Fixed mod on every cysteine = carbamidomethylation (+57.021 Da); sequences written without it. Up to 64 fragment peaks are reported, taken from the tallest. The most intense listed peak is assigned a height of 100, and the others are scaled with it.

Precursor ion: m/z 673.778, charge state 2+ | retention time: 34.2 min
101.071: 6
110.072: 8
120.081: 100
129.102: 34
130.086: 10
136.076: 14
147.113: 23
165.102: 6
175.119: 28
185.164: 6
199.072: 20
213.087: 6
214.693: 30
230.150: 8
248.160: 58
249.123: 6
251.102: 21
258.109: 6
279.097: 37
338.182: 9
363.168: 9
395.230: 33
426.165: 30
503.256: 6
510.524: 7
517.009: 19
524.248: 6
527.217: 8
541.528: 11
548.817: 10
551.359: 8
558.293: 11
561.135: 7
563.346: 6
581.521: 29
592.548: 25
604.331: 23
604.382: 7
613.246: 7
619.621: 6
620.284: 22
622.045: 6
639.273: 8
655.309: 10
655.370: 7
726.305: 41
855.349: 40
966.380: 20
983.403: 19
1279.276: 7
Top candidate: ESFQESDDAYR
ID confidence: high
Intensity explained: 36%
Bonds covered: 7 of 10
Protein: Terminal uridylyltransferase 7 (Tut7, Q5BLK4)
Order not fixed by the main ion series: E1-F3, D8-A9
What each peak is: imm(Q) (101.07) | imm(F) (120.08) | imm(Y) (136.08) | y1 (175.12) | b2-H2O (199.07) | y2 (338.18) | internal SFQ (363.17) | y4 (524.25) | y5 (639.27) | y6 (726.31) | y7 (855.35) | y8-NH3 (966.38) | y8 (983.40)

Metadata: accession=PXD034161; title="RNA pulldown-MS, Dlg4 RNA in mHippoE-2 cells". Origin (species): Mus musculus. Sample details: strain: mHippoE-2; material: hippocampal cell line lysate; extract: RNA pulldown, streptavidin-agarose, biotin elution. The sample was digested using trypsin. Note that the instrument was Q Exactive HF.